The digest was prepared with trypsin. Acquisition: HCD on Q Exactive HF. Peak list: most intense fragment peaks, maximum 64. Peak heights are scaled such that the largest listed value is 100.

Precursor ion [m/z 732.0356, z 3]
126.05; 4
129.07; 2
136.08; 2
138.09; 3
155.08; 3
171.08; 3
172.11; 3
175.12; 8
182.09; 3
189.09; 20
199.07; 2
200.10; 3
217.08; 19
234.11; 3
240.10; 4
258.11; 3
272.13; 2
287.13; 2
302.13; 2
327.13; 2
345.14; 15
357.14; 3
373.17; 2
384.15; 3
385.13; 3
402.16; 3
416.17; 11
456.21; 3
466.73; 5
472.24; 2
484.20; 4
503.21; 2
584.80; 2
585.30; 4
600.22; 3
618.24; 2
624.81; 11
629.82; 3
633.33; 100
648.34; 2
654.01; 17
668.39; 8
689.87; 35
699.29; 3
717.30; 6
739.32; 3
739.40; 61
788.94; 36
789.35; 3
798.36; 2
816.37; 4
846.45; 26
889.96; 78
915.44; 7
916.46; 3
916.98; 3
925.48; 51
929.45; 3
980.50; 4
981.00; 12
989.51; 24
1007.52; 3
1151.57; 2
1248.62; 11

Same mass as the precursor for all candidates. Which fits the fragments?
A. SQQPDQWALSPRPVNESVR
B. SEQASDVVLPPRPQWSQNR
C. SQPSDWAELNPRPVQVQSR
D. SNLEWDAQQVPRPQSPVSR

SEQASDVVLPPRPQWSQNR, labeled B. Per candidate, the matched b and y ions number 1 for A, 19 for B, 1 for C and 1 for D.

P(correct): 99%
Interpreted peaks: {"175.12": "y1 +R", "915.44": "y7", "584.80": "y9(2+) +PR", "633.33": "y10(2+) +P", "689.87": "y11(2+) +L", "739.40": "y12(2+) +V", "788.94": "y13(2+) +V", "846.45": "y14(2+) +D", "889.96": "y15(2+) +S", "925.48": "y16(2+) +A", "989.51": "y17(2+) +Q", "217.08": "b2 +SE", "345.14": "b3 +Q", "416.17": "b4 +A", "503.21": "b5 +S", "618.24": "b6 +D", "717.30": "b7 +V", "816.37": "b8 +V", "929.45": "b9 +L", "272.13": "y2-NH3", "1151.57": "y9-NH3", "1248.62": "y10-NH3", "624.81": "y10-NH3(2+)", "980.50": "y17-H2O(2+)", "981.00": "y17-NH3(2+)", "199.07": "b2-H2O", "327.13": "b3-H2O", "600.22": "b6-H2O", "699.29": "b7-H2O", "798.36": "b8-H2O", "189.09": "a2", "172.11": "internal QA-CO", "200.10": "internal QA", "240.10": "internal EQ-H2O", "258.11": "internal EQ", "287.13": "internal QAS", "302.13": "internal SDV", "373.17": "internal ASDV", "402.16": "internal QASD"}